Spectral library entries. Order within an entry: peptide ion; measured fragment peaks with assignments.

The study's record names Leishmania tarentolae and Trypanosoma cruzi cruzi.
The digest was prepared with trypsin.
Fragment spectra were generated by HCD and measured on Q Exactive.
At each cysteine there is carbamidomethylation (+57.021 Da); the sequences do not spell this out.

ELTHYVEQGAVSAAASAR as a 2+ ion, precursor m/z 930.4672
129.102 174
175.119 196 y(1)
184.885 93
207.577 96
210.025 375
239.114 195 int(TH)
251.149 225
301.130 154 int(HY)
435.232 144
453.244 152 a(4)
463.231 306 b(4)-H2O
475.260 104 y(5)
481.241 429 b(4)
616.309 389 y(7)-NH3
626.292 182 b(5)-H2O
633.332 162 y(7)
644.304 337 b(5)
725.367 138 b(6)-H2O
732.400 144 y(8)
743.378 260 b(6)
854.421 97
860.466 494 y(10)
872.418 195 b(7)
988.519 414 y(11)
1024.512 101
1117.559 661 y(12)
1216.629 999 y(13)
1264.635 110
1379.702 649 y(14)
Confidence in the match: near certain

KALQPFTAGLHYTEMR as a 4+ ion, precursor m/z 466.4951
129.102 377
136.076 221 imm. Y
143.118 87
145.097 266 int(TA-CO)
157.134 216 int(AL-CO)
173.092 190 int(TA)
175.119 297 y(1)
185.128 173 int(AL)
195.113 222
210.025 99
212.139 202 b(4)-H2O++
217.134 538 int(PF-CO)
230.113 311 int(TAG)
242.150 103 int(LQ)
245.129 98 int(PF)
256.057 105
273.135 94 int(HY-CO)
295.214 110 b(3)-H2O
301.129 97 int(HY)
306.159 673 y(2)
308.171 92 int(GLH)
311.170 209
313.223 194 b(3)
330.250 346
379.238 186
396.261 154
418.689 257 y(6)++
424.256 516 b(4)-NH3
435.198 107 y(3)
441.282 632 b(4)
503.743 158 y(8)++
521.309 93 b(5)-NH3
536.250 441 y(4)
538.335 238 b(5)
539.260 130 y(9)++
589.784 247 y(10)++
699.313 999 y(5)
836.372 564 y(6)
1006.476 222 y(8)
1077.523 94 y(9)
Confidence in the match: near certain

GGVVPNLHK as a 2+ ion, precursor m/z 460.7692
67.595 22
68.677 20
70.066 59 imm. P
72.081 999 imm. V
84.081 43 imm. K-NH3
86.097 59 imm. L/I
97.674 19
101.071 16
110.072 50 imm. H
129.102 45 y(1)-H2O
130.086 23 y(1)-NH3
147.113 33 y(1)
156.077 18
159.113 18
169.097 53
171.149 59 int(VV-CO)
175.119 26
186.124 65 a(3)
187.144 90
199.144 17 int(VV)
212.102 33 int(PN)
214.119 601 b(3)
215.139 25
251.149 25 int(LH)
266.161 55 y(2)-H2O
284.172 124 y(2)
285.194 75 a(4)
304.679 30 y(5)++
313.187 37 b(4)
325.190 35 int(PNL)
393.188 23
397.256 39 y(3)
434.251 53
480.256 40
511.300 16 y(4)
590.338 27
608.351 488 y(5)
704.375 30
705.374 54
707.420 80 y(6)
Confidence in the match: near certain

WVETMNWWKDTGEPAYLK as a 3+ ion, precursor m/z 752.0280
159.092 804 imm. W
169.097 55 int(PA)
170.060 317
178.053 38
186.127 184
187.086 125
190.069 46
195.014 37
210.025 183
211.009 104
213.087 38
213.139 135
229.118 41 int(VE)
241.133 509
246.091 45 int(MN)
258.160 999 a(2)
260.197 173 y(2)
269.128 110
273.135 36
286.155 174 b(2)
289.136 106
317.133 36
332.160 91 int(PAY)
347.138 44 int(TMN)
398.171 36
415.198 38 b(3)
423.260 95 y(3)
476.181 35 int(ETMN)
591.350 333 y(5)
644.249 40
662.256 43
717.320 39
777.414 84 y(7)
878.462 93 y(8)
984.962 35 y(16)++
993.488 165 y(9)
1121.584 155 y(10)
1307.660 152 y(11)
1378.582 35
1493.744 40 y(12)
Confidence in the match: near certain

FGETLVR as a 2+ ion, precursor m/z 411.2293
68.141 29
70.066 55
72.081 35 imm. V
84.045 17 imm. E-H2O
84.081 23
86.097 65 imm. L/I
97.678 18
102.055 51 imm. E
110.072 13
120.081 999 imm. F
129.102 17
132.081 14
158.093 11 y(1)-NH3
175.119 97 y(1)
177.102 87 a(2)
187.071 11 int(GE)
205.097 110 b(2)
211.009 15
257.161 18 y(2)-NH3
274.188 35 y(2)
288.118 13 int(GET)
334.140 11 b(3)
387.271 43 y(3)
400.230 12
488.319 107 y(4)
599.349 12 y(5)-H2O
617.362 64 y(5)
656.373 21 y(6)-H2O
674.383 157 y(6)
Confidence in the match: near certain